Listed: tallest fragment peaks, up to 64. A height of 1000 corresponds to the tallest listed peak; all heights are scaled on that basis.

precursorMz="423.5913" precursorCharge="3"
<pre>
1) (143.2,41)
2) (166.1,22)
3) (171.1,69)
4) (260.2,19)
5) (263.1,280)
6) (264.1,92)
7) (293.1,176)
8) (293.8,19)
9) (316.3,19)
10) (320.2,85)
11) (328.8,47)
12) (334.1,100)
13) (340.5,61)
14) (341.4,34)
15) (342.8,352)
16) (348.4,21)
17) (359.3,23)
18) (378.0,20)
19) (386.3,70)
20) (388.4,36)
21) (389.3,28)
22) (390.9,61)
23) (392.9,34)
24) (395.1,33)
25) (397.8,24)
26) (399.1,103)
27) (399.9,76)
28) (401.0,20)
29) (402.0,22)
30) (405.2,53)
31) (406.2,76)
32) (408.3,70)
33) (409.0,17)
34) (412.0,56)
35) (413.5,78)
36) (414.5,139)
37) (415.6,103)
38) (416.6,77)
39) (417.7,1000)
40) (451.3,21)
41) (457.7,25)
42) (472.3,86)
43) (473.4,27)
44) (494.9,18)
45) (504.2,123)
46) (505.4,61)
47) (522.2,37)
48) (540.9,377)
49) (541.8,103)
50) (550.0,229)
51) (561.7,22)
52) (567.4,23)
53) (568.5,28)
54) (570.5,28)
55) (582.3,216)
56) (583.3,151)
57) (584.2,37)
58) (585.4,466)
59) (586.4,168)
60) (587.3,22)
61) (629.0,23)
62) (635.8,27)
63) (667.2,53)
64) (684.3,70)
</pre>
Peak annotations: 417.7 -> precursor-H2O+++; 585.4 -> y5+; 540.9 -> y11-H2O++; 342.8 -> b8++ or y6++; 550.0 -> y11++; 293.1 -> b7++ or y5++; 586.4 -> y5+ iso1; 399.1 -> b9++; 472.3 -> y4+; 684.3 -> b8+; 171.1 -> b2+; 473.4 -> y4+ iso1; 359.3 -> y3+
Peptide: AVDAGNGVLLVIK
Probability: 99%
Modified residues: none
Formula: C57H101N15O17
Theoretical neutral mass: 1267.7500 Da
Mass error: +1.6 ppm
Intensity explained: 52%
Bond coverage: 4 of 12

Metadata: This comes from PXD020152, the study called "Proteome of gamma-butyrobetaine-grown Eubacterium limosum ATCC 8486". The biological source of the sample is Eubacterium limosum. The sample: strain: ATCC 8486; genome: CP019962.1; material: cells; treatment: gamma-butyrobetaine as growth substrate; dose: 50 mM; medium: defined anaerobic low salt medium. The protein sample was treated with trypsin for digestion. MS used: Orbitrap Fusion. Fragment masses are of low resolution, good to about 0.5 m/z.